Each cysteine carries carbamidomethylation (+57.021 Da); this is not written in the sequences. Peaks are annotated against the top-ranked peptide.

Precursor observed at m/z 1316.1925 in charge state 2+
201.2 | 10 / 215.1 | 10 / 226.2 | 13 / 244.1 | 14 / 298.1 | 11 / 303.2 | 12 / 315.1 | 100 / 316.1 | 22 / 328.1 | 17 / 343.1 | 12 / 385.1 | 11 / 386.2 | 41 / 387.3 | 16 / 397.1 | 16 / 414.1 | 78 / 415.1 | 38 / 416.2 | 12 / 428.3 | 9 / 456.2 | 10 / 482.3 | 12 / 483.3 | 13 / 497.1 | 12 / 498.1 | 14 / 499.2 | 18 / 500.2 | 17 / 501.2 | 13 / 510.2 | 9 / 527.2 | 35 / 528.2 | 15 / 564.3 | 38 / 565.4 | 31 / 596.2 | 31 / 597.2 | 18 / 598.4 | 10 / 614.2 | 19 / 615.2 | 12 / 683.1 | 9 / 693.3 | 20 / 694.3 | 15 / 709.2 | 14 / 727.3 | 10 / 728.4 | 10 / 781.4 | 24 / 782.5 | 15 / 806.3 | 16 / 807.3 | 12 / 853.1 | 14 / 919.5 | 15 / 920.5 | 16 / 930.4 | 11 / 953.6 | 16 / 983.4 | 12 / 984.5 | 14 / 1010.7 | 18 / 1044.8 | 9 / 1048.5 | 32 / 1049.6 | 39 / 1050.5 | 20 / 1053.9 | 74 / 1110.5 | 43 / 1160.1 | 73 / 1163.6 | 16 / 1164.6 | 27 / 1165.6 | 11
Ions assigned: 303.2 is y2 +KR; 564.3 is y4 +NF; 693.3 is y5 +E; 806.3 is y6 +L; 919.5 is y7 +L; 1048.5 is y8 +E; 1163.6 is y9 +D; 315.1 is b3 +AQD; 414.1 is b4 +V; 527.2 is b5 +I; 614.2 is b6 +S; 727.3 is b7 +L; 298.1 is b3-NH3; 397.1 is b4-NH3; 510.2 is b5-NH3; 596.2 is b6-H2O; 499.2 is a5; 528.2 is b5 isotope
Proposed sequence: AQDVISLSDSNPKLDELLENFKR
Estimated probability: 0.99
Mass error: +5.8 ppm; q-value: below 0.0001; Species: Bacillus subtilis; Precursor neutral mass: 2630.370 Da; Order taken from the database: A1-D3, S8-L14, N20-F21, K22-R23

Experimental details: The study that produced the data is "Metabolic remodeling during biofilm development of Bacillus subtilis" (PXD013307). Taxon: Bacillus subtilis subsp. subtilis NCIB 3610 = ATCC 6051 = DSM 10. Experimental condition: strain: NCIB 3610; material: pellicle biofilm cells; time: 28 h. The proteins had been digested by trypsin. The peptide ions were fragmented by HCD. Low-resolution MS/MS; allow 0.5 m/z on fragment masses.